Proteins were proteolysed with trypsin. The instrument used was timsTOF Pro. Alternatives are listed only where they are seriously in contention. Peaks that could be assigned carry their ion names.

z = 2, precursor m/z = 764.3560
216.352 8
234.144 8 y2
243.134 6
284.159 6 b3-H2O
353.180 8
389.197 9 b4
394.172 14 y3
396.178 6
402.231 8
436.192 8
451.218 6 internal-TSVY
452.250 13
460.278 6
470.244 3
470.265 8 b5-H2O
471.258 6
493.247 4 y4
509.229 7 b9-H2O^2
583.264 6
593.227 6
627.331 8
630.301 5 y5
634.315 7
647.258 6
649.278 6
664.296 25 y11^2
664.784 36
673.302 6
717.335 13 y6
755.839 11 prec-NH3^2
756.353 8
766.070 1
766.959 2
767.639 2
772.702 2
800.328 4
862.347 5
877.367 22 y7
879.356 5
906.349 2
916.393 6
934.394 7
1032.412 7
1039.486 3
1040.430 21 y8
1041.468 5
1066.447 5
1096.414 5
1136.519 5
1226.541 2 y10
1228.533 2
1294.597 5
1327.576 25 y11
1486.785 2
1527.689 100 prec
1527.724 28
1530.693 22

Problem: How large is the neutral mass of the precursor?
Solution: Taking the proton mass 1.00728 off the m/z and then multiplying by 2 gives 1526.697 Da.

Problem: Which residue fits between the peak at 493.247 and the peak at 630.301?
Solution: Difference 137.054, in line with histidine (H) (residue mass 137.059).

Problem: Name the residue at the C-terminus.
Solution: Residue: lysine (K).

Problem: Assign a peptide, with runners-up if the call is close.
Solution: TVTSVYC[Carbamidomethyl]SHVC[Carbamidomethyl]SK (confidence 90%)

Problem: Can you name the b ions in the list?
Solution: b4.

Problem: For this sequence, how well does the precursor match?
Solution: The calculated value is m/z 764.3502, and the resulting error is +7.7 ppm.

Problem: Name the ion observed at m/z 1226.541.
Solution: What appears at m/z 1226.541 is y10, namely the last 10 residues (SVYCSHVCSK), charge 1+.

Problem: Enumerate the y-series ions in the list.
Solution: y2, y3, y4, y5, y6, y7, y8, y10 and y11.